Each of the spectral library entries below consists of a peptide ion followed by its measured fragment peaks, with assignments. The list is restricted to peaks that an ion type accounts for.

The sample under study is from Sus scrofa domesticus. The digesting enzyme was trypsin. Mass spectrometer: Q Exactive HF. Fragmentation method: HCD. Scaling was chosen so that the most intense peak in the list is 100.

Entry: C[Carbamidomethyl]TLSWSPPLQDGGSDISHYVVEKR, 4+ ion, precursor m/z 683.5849
<pre>
201.124,8 = internal LS
211.145,10 = internal PL
225.098,12 = internal SH
234.091,13 = a2
244.072,21 = b2-H2O
262.086,28 = b2
274.119,10 = internal SW
303.214,88 = y2
308.197,15 = internal PPL
339.203,18 = internal PLQ
357.158,25 = b3-H2O
361.152,8 = internal SWS
375.170,19 = b3
388.162,8 = internal SHY
432.257,22 = y3
436.256,32 = internal PPLQ
444.192,27 = b4-H2O
454.228,8 = internal PLQD
462.201,20 = b4
465.764,30 = y7++
509.279,25 = y8++
531.326,48 = y4
551.283,24 = internal PPLQD
565.820,31 = y9++
623.331,15 = y10++
630.278,12 = b5-H2O
630.393,71 = y5
633.996,12 = y17+++
666.343,100 = y18+++
695.360,12 = y12++
695.863,16 = y12++ isotope
717.303,77 = b6-H2O
723.871,81 = y13++
735.313,30 = b6
772.382,10 = y14-H2O++
772.874,11 = y14-NH3++
781.384,87 = y14++
793.457,97 = y6
814.358,11 = b7-H2O
832.375,8 = b7
836.409,27 = y15-H2O++
836.902,85 = y15-NH3++
845.412,34 = y15++
893.442,8 = y16-NH3++
901.960,24 = y16++
902.455,30 = y16++ isotope
930.521,42 = y7
941.978,9 = y17-NH3++
950.483,49 = y17++
999.014,20 = y18++
999.511,29 = y18++ isotope
1017.549,84 = y8
1130.644,25 = y9
1245.653,12 = y10
1332.693,7 = y11
1446.745,17 = y13
</pre>
Probability correct: 99%

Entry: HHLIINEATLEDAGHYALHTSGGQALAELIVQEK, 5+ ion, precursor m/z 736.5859
<pre>
258.144,13 = y2-H2O
275.125,56 = b2
276.156,14 = y2
314.173,12 = internal LAE
341.220,7 = internal IIN
356.220,6 = y6-H2O++
357.177,10 = internal INE
364.233,9 = internal HLI
370.200,19 = b3-H2O
386.204,18 = y3-H2O
387.187,27 = y3-NH3
388.211,18 = b3
404.215,29 = y3
427.258,7 = internal LAEL
429.237,14 = b7++
501.294,27 = b4
503.283,83 = y4
506.276,8 = b9-H2O++
515.278,6 = b9++
614.383,15 = b5
616.367,75 = y5
729.452,59 = y6
746.379,8 = b20+++
813.406,20 = b23+++
840.490,9 = y7-H2O
856.086,52 = b24+++
858.493,46 = y7
879.766,52 = b25+++
880.100,100 = b25+++ isotope
907.945,5 = b16++
911.485,6 = b8-NH3
917.459,19 = b26+++
928.500,9 = b8
929.530,61 = y8
941.475,15 = y27+++
984.151,7 = b28+++
984.490,23 = y28+++
1000.003,10 = b18++
1000.496,17 = b18++ isotope
1011.535,6 = b9-H2O
1068.532,10 = b19++
1182.087,14 = b22-H2O++
1386.696,7 = b12
</pre>
Probability correct: 99%

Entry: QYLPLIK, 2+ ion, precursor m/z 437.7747
<pre>
70.066,15 = imm P
84.045,7 = imm Q-NH3
84.081,10 = imm K-NH3
86.097,100 = imm L/I
101.072,6 = a1
129.103,15 = y1-H2O
130.087,16 = y1-NH3
136.076,7 = imm Y
147.113,25 = y1
183.149,9 = internal LP-CO
211.144,23 = internal LP
235.671,5 = y4++
242.187,3 = y2-H2O
260.197,17 = y2
264.134,5 = a2
274.119,9 = b2-H2O
275.103,2 = b2-NH3
292.130,2 = b2
324.229,9 = internal LPL
373.281,4 = y3
387.203,12 = b3-H2O
405.215,1 = b3
428.769,8 = precursor-H2O++
470.334,23 = y4
484.256,3 = b4-H2O
583.418,4 = y5
597.340,9 = b5-H2O
</pre>
Probability correct: 99%

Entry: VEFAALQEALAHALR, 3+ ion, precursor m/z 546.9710
<pre>
120.081,50 = imm F
143.082,4 = internal AA
157.134,18 = internal AL-CO
175.119,24 = y1
181.108,3 = internal AH-CO
185.129,11 = internal AL
191.118,24 = internal FA-CO
201.124,100 = a2
209.103,6 = internal AH
219.113,47 = internal FA
229.118,79 = b2
240.097,3 = internal QE-H2O
242.150,17 = internal LQ
248.653,4 = y4++
249.123,7 = internal EF-CO
256.166,7 = internal AAL
258.108,11 = internal QE
259.108,5 = internal EF-H2O
277.117,9 = internal EF
280.140,3 = internal AHA
284.172,2 = y5++
288.203,10 = y2
290.150,49 = internal FAA
313.188,7 = internal ALQ
314.169,3 = internal EAL
322.187,5 = internal LAH
329.146,7 = internal QEA
330.145,16 = internal EFA-H2O
340.715,3 = y6++
348.154,9 = internal EFA
359.240,21 = y3
371.194,6 = internal LQE
376.187,9 = b3
376.235,5 = y7++
384.227,4 = internal AALQ
385.210,2 = internal EALA
393.225,5 = internal ALAH
403.236,4 = internal FAAL
419.190,5 = internal EFAA
431.749,4 = y8-H2O++
440.752,3 = y8++
442.231,6 = internal ALQE
479.273,5 = y4-NH3
495.777,21 = y9-H2O++
496.297,40 = y4
504.782,8 = y9++
561.327,16 = y10++
567.337,59 = y5
596.843,14 = y11++
631.347,2 = b6
632.359,9 = y12++
680.419,41 = y6
697.378,3 = y13-NH3++
705.898,8 = y13++
734.430,4 = y7-NH3
751.457,59 = y7
862.493,6 = y8-H2O
863.472,5 = y8-NH3
880.500,87 = y8
990.548,3 = y9-H2O
991.534,20 = y9-NH3
1008.560,68 = y9
1121.639,15 = y10
1192.678,16 = y11
</pre>
Probability correct: 99%